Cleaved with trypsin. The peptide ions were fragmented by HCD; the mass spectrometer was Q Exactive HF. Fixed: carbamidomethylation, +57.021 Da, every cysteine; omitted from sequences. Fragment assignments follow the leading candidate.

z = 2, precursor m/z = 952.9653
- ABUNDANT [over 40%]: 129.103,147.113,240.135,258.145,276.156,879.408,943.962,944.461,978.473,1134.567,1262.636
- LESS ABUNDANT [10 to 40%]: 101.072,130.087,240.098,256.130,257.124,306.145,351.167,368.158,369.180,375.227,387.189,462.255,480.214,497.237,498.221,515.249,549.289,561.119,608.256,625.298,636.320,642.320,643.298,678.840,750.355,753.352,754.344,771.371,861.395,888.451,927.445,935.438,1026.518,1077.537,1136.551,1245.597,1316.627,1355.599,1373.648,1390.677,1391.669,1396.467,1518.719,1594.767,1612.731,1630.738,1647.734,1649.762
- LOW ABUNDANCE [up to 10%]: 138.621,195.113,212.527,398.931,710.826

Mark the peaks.
- y1-H2O, 129.103
- precursor-NH3^2, 944.461
- b2-H2O, 240.135
- y11, 1134.567
- y9, 978.473
- y8, 879.408
- b2, 258.145
- y2, 276.156
- y1, 147.113
- precursor-H2O^2, 943.962
- y12, 1262.636
- y7, 750.355
- b3, 387.189
- y6, 636.320
- y12-NH3, 1245.597
- y13-NH3, 1373.648
- y1-NH3, 130.087
- b5-H2O, 625.298
- internal-QQ, 257.124
- b3-H2O, 369.180
- y10, 1077.537
- b9, 1026.518
- y5, 549.289
- y3, 375.227
- b4-H2O, 497.237
- b6-H2O, 753.352
- y4, 462.255
- b6, 771.371
- b8, 927.445
- y8-H2O, 861.395
- y14, 1518.719
- y15-NH3, 1630.738
- b6-NH3, 754.344
- y13, 1390.677
- y16^2, 888.451
- b4-NH3, 498.221
- b4, 515.249
- b15-NH3, 1612.731
- b5, 643.298
- imm(Q), 101.072

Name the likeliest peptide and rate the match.
* EKEQQQGVVENSSSVEK | 99%

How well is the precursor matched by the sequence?
m/z calculated: 952.9634. Resulting error: +2.0 ppm.